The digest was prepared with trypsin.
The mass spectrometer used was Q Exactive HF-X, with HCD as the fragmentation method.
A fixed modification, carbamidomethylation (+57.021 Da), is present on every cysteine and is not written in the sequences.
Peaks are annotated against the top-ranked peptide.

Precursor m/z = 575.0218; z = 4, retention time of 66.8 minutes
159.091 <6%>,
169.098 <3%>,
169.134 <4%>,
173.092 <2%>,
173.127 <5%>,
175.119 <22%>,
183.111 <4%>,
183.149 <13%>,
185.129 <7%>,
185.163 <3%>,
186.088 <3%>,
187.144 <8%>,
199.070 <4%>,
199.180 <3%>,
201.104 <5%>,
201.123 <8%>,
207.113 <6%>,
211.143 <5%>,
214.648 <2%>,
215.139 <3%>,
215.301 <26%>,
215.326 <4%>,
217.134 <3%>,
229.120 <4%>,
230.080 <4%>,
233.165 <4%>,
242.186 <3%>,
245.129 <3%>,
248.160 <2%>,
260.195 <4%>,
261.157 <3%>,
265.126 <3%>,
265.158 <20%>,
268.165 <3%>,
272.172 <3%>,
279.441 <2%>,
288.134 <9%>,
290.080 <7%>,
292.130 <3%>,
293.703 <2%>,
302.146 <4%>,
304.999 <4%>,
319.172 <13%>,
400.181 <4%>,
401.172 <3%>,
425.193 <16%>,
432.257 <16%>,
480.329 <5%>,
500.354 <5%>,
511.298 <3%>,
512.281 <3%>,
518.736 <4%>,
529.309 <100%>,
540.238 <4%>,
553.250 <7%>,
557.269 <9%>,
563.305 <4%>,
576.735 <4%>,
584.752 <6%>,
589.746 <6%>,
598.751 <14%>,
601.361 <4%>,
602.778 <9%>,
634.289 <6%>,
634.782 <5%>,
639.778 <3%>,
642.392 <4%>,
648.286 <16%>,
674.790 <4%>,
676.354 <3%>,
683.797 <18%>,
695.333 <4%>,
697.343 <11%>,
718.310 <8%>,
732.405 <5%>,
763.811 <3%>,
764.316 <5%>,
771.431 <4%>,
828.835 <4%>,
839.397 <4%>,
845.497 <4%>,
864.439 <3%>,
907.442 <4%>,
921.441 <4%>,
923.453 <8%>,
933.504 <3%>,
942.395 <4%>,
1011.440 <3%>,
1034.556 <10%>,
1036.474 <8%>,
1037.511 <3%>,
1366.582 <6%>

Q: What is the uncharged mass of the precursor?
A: Neutral mass: 2296.058 Da; formula: (m/z − 1.00728) × 4.

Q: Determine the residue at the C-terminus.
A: Arginine (R).

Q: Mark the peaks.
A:
y1 +R	175.119
y3 +GS	319.172
y4 +L	432.257
y5 +P	529.309
y5^2	265.158
y6 +L	642.392
y7 +E	771.431
b2 +TW	288.134
b3 +H	425.193
b8	1036.474
b8^2	518.736
b9^2 +C	598.751
b10^2 +V	648.286
b11^2 +A	683.797
b12^2 +C	763.811
y2-NH3	245.129
y3-NH3	302.146
y5-H2O	511.298
y5-NH3	512.281
b9-H2O^2	589.746
b11-H2O^2	674.790
int(LP-CO)	183.149
int(LP)	211.143
int(PLG)	268.165
int(CE)	290.080
immonium W	159.091
b12^2 iso1	764.316

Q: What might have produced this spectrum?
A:
1. TWHPEHFTCVACELPLGSR | 99%

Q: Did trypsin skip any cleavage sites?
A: Missed cleavages: none.

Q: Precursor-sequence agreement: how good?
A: Since the calculated m/z is 575.0202, the error works out to +2.8 ppm.

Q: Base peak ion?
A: m/z 529.309 = y5; the last 5 residues (PLGSR), charge 1+.

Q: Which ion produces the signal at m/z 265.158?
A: m/z 265.158 is assigned as y5^2, that is, the last 5 residues (PLGSR), charge 2+.